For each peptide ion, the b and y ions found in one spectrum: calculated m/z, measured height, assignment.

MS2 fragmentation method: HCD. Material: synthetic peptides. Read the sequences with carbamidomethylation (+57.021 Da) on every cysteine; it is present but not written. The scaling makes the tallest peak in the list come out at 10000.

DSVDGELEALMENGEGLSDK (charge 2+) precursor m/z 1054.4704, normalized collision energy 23
(147.113) 500 <y1>; (203.066) 300 <b2>; (262.140) 1100 <y2>; (302.135) 300 <b3>
(349.172) 3701 <y3>; (417.162) 700 <b4>; (462.256) 300 <y4>; (474.183) 200 <b5>
(519.277) 2400 <y5>; (603.226) 2300 <b6>; (648.320) 500 <y6>; (705.341) 2000 <y7>
(716.310) 2600 <b7>; (819.384) 3601 <y8>; (845.352) 2700 <b8>; (903.907) 500 <y17(2+)>
(916.389) 4700 <b9>; (948.427) 5601 <y9>; (953.441) 500 <y18(2+)>; (996.957) 300 <y19(2+)>
(1029.474) 5098 <b10>; (1079.467) 10000 <y10>; (1160.514) 2100 <b11>; (1192.551) 5000 <y11>
(1263.589) 6001 <y12>; (1289.557) 1300 <b12>; (1392.631) 3501 <y13>; (1505.715) 1700 <y14>

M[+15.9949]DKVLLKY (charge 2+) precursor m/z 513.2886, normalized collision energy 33
(182.081) 7202 <y1>; (263.070) 1801 <b2>; (310.176) 8301 <y2>; (382.257) 600 <y6(2+)>
(391.165) 2300 <b3>; (423.260) 1899 <y3>; (439.771) 500 <y7(2+)>; (490.233) 3999 <b4>
(536.344) 1600 <y4>; (603.317) 9199 <b5>; (635.413) 1801 <y5>; (716.401) 10000 <b6>
(763.508) 1000 <y6>; (878.535) 800 <y7>

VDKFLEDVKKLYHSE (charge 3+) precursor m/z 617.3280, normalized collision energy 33
(148.060) 2100 <y1>; (215.103) 2800 <b2>; (235.092) 5601 <y2>; (343.198) 1500 <b3>
(372.151) 4800 <y3>; (388.701) 1000 <y6(2+)>; (424.213) 200 <b7(2+)>; (452.748) 2500 <y7(2+)>
(490.266) 2600 <b4>; (502.282) 7700 <y8(2+)>; (535.215) 2000 <y4>; (559.796) 1600 <y9(2+)>
(601.843) 300 <b10(2+)>; (603.350) 1000 <b5>; (624.317) 1899 <y10(2+)>; (648.299) 2700 <y5>
(658.385) 300 <b11(2+)>; (680.859) 5601 <y11(2+)>; (732.393) 1200 <b6>; (754.393) 10000 <y12(2+)>
(776.394) 5400 <y6>; (808.446) 800 <b13(2+)>; (818.441) 3701 <y13(2+)>; (847.420) 2500 <b7>
(875.954) 3601 <y14(2+)>; (904.489) 1801 <y7>; (946.488) 400 <b8>; (1003.557) 700 <y8>
(1118.584) 1000 <y9>; (1247.627) 900 <y10>; (1360.711) 500 <y11>; (1507.779) 200 <y12>

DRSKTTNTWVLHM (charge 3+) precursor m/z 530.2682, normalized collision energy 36
(150.058) 3301 <y1>; (244.135) 200 <b4(2+)>; (272.135) 700 <b2>; (287.117) 10000 <y2>
(294.659) 600 <b5(2+)>; (343.178) 300 <y5(2+)>; (345.182) 800 <b6(2+)>; (359.167) 400 <b3>
(393.702) 800 <y6(2+)>; (400.201) 3501 <y3>; (452.728) 500 <b8(2+)>; (487.262) 1700 <b4>
(499.270) 2800 <y4>; (501.247) 400 <y8(2+)>; (545.767) 1400 <b9(2+)>; (588.310) 1400 <b5>
(595.302) 1500 <b10(2+)>; (651.844) 900 <b11(2+)>; (659.335) 200 <y11(2+)>; (685.349) 2200 <y5>
(689.358) 800 <b6>; (720.373) 300 <b12(2+)>; (786.397) 1600 <y6>; (803.401) 800 <b7>
(900.440) 300 <y7>; (904.448) 400 <b8>; (1189.596) 200 <b10>

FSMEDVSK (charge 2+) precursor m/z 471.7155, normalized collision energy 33
(147.113) 1600 <y1>; (234.145) 5801 <y2>; (235.108) 3899 <b2>; (333.213) 3201 <y3>
(354.665) 400 <y6(2+)>; (448.240) 3000 <y4>; (577.283) 4099 <y5>; (708.323) 7798 <y6>
(795.355) 10000 <y7>

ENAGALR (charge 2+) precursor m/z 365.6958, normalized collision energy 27
(175.119) 3201 <y1>; (244.093) 900 <b2>; (244.153) 500 <y5(2+)>; (288.203) 5601 <y2>
(359.240) 6401 <y3>; (416.262) 10000 <y4>; (487.299) 7500 <y5>; (601.342) 800 <y6>